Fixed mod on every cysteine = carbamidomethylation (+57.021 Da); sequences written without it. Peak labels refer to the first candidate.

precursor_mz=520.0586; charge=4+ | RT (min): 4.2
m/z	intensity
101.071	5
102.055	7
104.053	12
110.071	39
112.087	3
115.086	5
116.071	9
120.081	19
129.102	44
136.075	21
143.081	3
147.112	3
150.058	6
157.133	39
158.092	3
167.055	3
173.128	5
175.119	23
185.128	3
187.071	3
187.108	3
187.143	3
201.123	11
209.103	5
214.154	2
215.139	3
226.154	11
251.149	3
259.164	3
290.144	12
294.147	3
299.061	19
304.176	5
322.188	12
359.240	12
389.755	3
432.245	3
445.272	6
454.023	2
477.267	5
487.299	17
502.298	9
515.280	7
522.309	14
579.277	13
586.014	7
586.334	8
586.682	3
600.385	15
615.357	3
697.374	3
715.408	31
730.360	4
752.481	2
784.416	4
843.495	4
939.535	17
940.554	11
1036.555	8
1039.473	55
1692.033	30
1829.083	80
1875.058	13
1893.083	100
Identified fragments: 175.12 y(1) | 359.24 y(3) | 487.30 y(4) | 600.39 y(5) | 715.41 y(6) | 940.55 y(8) | 586.01 y(15)+++ | 1893.08 y(16) | 502.30 y(17)++++ | 185.13 b(2) | 322.19 b(3) | 158.09 y(1)-NH3 | 1692.03 y(15)-CH4SO | 1829.08 y(16)-CH4SO | 1875.06 y(16)-H2O | 304.18 b(3)-H2O | 157.13 a(2) | 173.13 internal VT-CO | 187.14 internal TI-CO | 201.12 internal VT | 209.10 internal HA | 215.14 internal TI | 226.15 internal PK | 251.15 internal IH | 101.07 imm(Q) | 104.05 imm(M) | 110.07 imm(H) | 112.09 imm(R-NH3)
Peptide: AIHAKRVTIM[Oxidation]PKDIQLAR [99%]
Monoisotopic mass: 2076.1990 Da | Precursor error: +3.0 ppm | Matched intensity: 61% | Bonds covered: 9 of 17 | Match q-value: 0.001 | Neutral mass: 2076.205 Da | Order not fixed by the main ion series: A4-M10, P11-K12, L16-A17

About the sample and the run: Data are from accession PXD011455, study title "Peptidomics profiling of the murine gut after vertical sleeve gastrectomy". Organism of origin: Mus musculus. The sample: extract: 80% acetonitrile supernatant, HLB solid phase extraction, reduced and alkylated peptides. Which protease was used? None; the peptides were measured undigested. The mass spectrometer used for acquisition was Q Exactive.